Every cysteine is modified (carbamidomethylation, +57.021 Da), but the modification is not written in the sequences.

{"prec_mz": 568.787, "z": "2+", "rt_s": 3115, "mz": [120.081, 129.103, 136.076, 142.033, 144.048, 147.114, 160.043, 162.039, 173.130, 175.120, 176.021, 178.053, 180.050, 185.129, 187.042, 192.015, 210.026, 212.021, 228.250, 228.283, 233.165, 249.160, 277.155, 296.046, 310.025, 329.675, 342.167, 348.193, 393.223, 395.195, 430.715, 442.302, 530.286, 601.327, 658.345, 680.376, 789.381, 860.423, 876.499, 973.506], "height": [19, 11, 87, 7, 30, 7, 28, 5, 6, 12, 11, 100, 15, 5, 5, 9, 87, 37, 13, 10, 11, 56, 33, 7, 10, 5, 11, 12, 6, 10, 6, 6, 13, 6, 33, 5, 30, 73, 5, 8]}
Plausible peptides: {"YLAMGAHFAR": 0.99}
Molecular formula: C52H77N15O12S
Calculated mass: 1135.5597 Da
Matched intensity: 49%
Cleavages seen: 8 of 9
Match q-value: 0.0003
Residues whose order the peaks leave open: F8-A9
Marked peaks:
  120.081 imm. F
  136.076 imm. Y
  175.120 y1
  185.129 int LA
  249.160 a2
  277.155 b2
  329.675 y6(2+)
  348.193 b3
  393.223 y3
  395.195 y7(2+)
  430.715 y8(2+)
  530.286 y4
  601.327 y5
  658.345 y6
  789.381 y7
  860.423 y8
  973.506 y9

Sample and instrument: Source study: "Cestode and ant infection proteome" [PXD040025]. This sample is of Temnothorax nylanderi origin. The sample was digested using trypsin. Acquisition details: instrument Q Exactive HF, fragmentation HCD.